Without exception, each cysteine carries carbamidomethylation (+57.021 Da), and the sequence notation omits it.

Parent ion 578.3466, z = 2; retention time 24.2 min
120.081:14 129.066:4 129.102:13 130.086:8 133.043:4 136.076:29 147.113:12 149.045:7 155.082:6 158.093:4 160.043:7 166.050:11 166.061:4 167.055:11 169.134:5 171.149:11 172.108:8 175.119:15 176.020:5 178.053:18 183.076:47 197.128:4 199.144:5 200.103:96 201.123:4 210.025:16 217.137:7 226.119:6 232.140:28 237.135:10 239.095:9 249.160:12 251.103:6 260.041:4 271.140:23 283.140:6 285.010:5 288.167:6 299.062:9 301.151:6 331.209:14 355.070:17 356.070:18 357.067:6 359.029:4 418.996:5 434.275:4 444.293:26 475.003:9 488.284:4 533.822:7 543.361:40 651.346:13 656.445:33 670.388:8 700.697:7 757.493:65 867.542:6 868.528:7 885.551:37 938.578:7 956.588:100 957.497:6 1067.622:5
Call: AQAQTIVLVGR (prob. 99%)
Elemental formula: C50H90N16O15
Monoisotopic mass: 1154.6772 Da
Intensity explained: 61%
Protein: NACHT, LRR and PYD domains-containing protein 13 (NLRP13, Q86W25)
Protein positions: 226-236
Labelled peaks:
y1: 175.12
y2: 232.14
y3: 331.21
y4: 444.29
y5: 543.36
y6: 656.45
y7: 757.49
y8: 885.55
y9: 956.59
b2: 200.10
b3: 271.14
y1-NH3: 158.09
y8-H2O: 867.54
y8-NH3: 868.53
y8-H2O^2: 434.28
y9-H2O: 938.58
y10-NH3: 1067.62
y10-H2O^2: 533.82
b2-NH3: 183.08
a2: 172.11
int(AQT-H2O): 283.14
int(AQT): 301.15

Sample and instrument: Sampled organism(s): Homo sapiens. Single oocytes lysed in RapiGest, reduced with DTT, alkylated with iodoacetamide, digested with trypsin, desalted on StageTips; label-free LC-MS/MS on a Q Exactive HF. Recorded for this sample: material: oocyte (single cell); time: metaphase II; treatment: in vitro maturation. Enzyme: trypsin. MS2 spectra: HCD, acquired on Q Exactive HF.